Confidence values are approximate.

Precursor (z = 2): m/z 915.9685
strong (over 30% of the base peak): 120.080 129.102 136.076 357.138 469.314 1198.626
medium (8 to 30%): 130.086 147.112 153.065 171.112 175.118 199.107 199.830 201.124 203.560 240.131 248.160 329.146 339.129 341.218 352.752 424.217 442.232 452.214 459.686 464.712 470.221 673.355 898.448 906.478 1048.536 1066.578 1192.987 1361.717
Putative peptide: [Gln->pyro-Glu]-QTGSLYSDWDLLPPKK
ID confidence: 90%
Modified residues: cyclisation to pyroglutamate on the N-terminus
Chemical formula: C85H127N19O26
Error: +1.4 ppm
Intensity explained: 54%
Backbone bonds with an ion: 5 of 15
Precursor neutral mass: 1829.922 Da
Order not fixed by the main ion series: Q1-S4, S7-L12, P13-K15
Peak annotations: y_1-H2O at 129.102, y_1-NH3 at 130.086, imm. Y at 136.076, y_1 at 147.112, SL internal at 201.124, a_4 at 329.146, b_4-H2O at 339.129, b_4 at 357.138, b_5-H2O at 452.214, y_4 at 469.314, b_5 at 470.221, y_10 at 1198.626, y_11 at 1361.717

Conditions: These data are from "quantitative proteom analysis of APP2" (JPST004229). organism=Arabidopsis thaliana. Digestion was done with trypsin. The instrument was Orbitrap Exploris 480, and the fragmentation method was HCD.